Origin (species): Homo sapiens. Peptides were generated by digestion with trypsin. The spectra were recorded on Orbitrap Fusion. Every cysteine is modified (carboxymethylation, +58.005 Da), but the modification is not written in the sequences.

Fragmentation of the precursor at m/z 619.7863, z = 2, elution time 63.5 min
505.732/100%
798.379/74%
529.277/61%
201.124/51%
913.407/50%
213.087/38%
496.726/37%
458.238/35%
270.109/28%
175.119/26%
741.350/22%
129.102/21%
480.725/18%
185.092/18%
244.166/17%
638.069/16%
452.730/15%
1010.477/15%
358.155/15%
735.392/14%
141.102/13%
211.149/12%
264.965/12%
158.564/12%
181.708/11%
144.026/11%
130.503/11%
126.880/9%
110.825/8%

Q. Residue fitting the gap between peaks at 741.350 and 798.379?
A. The separation is 57.029, consistent with glycine (G) at residue mass 57.021.

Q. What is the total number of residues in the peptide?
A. It has 12 residues.

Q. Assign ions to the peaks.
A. 175.119: y1+ +R | 458.238: y4+ +PAD | 529.277: y5+ +A | 741.350: y7+ +PD | 798.379: y8+ +G | 913.407: y9+ +D | 505.732: y10++ +P | 496.726: y10-H2O++ | 201.124: a2+ | 185.092: int. PD-CO | 213.087: int. PD | 270.109: int. PDG

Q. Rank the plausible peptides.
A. DLPDGPDAPADR
Reliability: 99%

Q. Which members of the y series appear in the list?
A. y1, y4, y5, y7, y8, y9 and y10.

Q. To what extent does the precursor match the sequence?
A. Calculated m/z 619.7860 implies an error of +0.4 ppm.